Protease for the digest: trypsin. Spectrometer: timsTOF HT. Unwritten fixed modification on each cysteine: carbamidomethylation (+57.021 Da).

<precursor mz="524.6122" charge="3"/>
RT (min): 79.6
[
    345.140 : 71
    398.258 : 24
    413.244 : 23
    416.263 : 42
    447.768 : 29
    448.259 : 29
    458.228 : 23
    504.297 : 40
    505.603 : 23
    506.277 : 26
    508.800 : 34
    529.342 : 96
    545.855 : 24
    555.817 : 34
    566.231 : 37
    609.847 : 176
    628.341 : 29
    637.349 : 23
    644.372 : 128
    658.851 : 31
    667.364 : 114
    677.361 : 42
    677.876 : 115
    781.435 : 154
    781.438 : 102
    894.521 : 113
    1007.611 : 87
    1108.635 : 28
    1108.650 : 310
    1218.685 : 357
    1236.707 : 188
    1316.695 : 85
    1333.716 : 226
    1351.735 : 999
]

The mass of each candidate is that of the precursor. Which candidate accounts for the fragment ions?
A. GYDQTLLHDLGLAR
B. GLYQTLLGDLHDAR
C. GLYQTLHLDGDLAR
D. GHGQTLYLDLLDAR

(A)
b and y ions matched to peaks: 11 for A, 0 for B, 0 for C and 0 for D.

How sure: firm
Fragment ions: y4 (416.263); y5 (529.342); y6 (644.372); y7 (781.435); y8 (894.521); y8++ (447.768); y9 (1007.611); y9++ (504.297); y10 (1108.650); y11 (1236.707); y12 (1351.735); y13+++ (505.603); y11-H2O (1218.685); y11-H2O++ (609.847); y12-H2O (1333.716); y12-H2O++ (667.364); int(DQT) (345.140); int(DQTL) (458.228)